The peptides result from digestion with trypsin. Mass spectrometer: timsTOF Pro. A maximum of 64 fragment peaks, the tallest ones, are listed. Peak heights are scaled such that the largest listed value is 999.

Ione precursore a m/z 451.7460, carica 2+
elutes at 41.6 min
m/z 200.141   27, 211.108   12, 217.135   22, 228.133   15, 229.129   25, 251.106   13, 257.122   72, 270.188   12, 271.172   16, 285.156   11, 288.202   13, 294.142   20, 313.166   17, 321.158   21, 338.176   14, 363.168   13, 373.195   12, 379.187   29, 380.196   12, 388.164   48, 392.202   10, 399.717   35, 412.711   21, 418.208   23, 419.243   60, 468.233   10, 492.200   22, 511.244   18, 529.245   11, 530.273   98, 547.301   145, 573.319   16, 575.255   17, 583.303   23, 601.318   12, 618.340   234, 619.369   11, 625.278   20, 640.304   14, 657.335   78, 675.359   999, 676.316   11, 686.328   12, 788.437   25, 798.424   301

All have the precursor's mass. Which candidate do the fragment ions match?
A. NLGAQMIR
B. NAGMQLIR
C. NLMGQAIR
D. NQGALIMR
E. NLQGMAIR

Final answer: A, NLGAQMIR. Matches among the b and y ions: 8 for A, 2 for B, 4 for C, 2 for D and 5 for E.

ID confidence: secure, 99%
Assigned peaks: 200.141: a_2 | 211.108: b_2-NH3 | 228.133: b_2 | 257.122: internal-GAQ | 271.172: y_2-NH3 | 285.156: b_3 | 288.202: y_2 | 388.164: internal-GAQM | 419.243: y_3 | 530.273: y_4-NH3 | 547.301: y_4 | 601.318: y_5-NH3 | 618.340: y_5 | 675.359: y_6 | 788.437: y_7